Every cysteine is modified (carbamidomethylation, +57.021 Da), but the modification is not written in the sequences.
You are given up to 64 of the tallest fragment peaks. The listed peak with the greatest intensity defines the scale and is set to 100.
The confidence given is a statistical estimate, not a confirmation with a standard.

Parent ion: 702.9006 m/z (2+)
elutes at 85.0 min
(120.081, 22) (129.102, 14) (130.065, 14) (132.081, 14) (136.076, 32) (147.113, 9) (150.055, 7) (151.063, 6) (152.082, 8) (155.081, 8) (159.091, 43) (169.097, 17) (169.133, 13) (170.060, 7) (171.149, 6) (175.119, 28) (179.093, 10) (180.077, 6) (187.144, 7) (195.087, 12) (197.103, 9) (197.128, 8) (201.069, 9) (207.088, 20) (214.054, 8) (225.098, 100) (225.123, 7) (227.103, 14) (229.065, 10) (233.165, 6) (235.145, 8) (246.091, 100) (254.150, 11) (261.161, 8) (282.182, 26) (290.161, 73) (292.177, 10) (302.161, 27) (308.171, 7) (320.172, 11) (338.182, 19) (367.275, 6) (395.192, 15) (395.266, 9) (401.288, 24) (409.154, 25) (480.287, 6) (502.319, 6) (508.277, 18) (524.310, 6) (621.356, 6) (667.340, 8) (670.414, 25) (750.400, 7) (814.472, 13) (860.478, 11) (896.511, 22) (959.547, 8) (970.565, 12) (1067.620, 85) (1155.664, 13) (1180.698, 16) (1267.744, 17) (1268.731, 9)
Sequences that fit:
- HSLPGVIGQDLLR	confident, 99%
Monoisotopic mass: 1403.7885 Da | Precursor error: -1.3 ppm
Annotated peaks:
(120.081, 22)[?] (129.102, 14)[?] (130.065, 14)[?] (132.081, 14)[?] (136.076, 32)[?] (147.113, 9)[?] (150.055, 7)[?] (151.063, 6)[?] (152.082, 8)[?] (155.081, 8)[?] (159.091, 43)[?] (169.097, 17)[?] (169.133, 13)[?] (170.060, 7)[?] (171.149, 6)[?] (175.119, 28)[y1] (179.093, 10)[?] (180.077, 6)[?] (187.144, 7)[?] (195.087, 12)[?] (197.103, 9)[a2] (197.128, 8)[?] (201.069, 9)[?] (207.088, 20)[b2-18] (214.054, 8)[?] (225.098, 100)[b2] (225.123, 7)[?] (227.103, 14)[?] (229.065, 10)[?] (233.165, 6)[?] (235.145, 8)[?] (246.091, 100)[?] (254.150, 11)[internal-PGV] (261.161, 8)[?] (282.182, 26)[?] (290.161, 73)[?] (292.177, 10)[?] (302.161, 27)[?] (308.171, 7)[?] (320.172, 11)[b3-18] (338.182, 19)[b3] (367.275, 6)[?] (395.192, 15)[?] (395.266, 9)[?] (401.288, 24)[y3] (409.154, 25)[?] (480.287, 6)[?] (502.319, 6)[?] (508.277, 18)[?] (524.310, 6)[?] (621.356, 6)[?] (667.340, 8)[?] (670.414, 25)[?] (750.400, 7)[?] (814.472, 13)[y7] (860.478, 11)[?] (896.511, 22)[y8-17] (959.547, 8)[?] (970.565, 12)[y9] (1067.620, 85)[y10] (1155.664, 13)[?] (1180.698, 16)[y11] (1267.744, 17)[y12] (1268.731, 9)[?]

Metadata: Species listed for the study: Candida albicans and Proteus mirabilis HI4320. The sample: strain: HI4320; medium: KBM cell culture medium; treatment: none (unconditioned medium); time: 5 h. The digestion used trypsin. The peptides were measured on Q Exactive HF.